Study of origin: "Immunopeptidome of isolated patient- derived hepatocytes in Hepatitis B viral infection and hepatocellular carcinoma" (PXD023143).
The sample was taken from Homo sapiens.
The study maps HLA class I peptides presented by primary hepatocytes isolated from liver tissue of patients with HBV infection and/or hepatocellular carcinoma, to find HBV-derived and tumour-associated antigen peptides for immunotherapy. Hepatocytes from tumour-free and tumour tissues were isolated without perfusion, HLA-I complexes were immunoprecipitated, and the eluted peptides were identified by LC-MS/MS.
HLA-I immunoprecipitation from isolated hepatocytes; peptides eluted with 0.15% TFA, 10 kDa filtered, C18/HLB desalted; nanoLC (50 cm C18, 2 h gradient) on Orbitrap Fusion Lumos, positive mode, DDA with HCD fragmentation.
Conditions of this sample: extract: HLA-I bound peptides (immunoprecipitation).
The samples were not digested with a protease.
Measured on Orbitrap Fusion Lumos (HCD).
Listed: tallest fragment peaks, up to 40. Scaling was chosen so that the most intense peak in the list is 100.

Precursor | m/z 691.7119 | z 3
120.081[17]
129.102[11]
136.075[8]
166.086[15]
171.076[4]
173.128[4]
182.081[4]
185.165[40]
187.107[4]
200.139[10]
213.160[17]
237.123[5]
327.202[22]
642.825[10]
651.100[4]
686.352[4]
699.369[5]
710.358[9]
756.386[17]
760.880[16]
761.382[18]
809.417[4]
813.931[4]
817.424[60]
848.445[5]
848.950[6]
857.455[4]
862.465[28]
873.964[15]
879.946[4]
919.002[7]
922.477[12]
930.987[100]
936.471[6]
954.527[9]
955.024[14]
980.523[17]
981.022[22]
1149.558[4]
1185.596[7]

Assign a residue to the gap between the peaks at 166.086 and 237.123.
Measured gap 71.037 versus residue mass 71.037: a match to alanine (A).

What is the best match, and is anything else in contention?
IVNILTNRSNAQRQDIAF (confidence 0.99)

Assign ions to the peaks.
120.08 → immonium F
166.09 → y1
185.17 → a2
213.16 → b2
237.12 → y2
327.20 → b3
710.36 → y12++
760.88 → y13++
761.38 → y13++ M+1
817.42 → y14++
862.47 → b15++
873.96 → y15++
919.00 → b16++
922.48 → y16-NH3++
930.99 → y16++
954.53 → b17++
955.02 → b17++ M+1
980.52 → y17++
981.02 → y17++ M+1
1149.56 → y10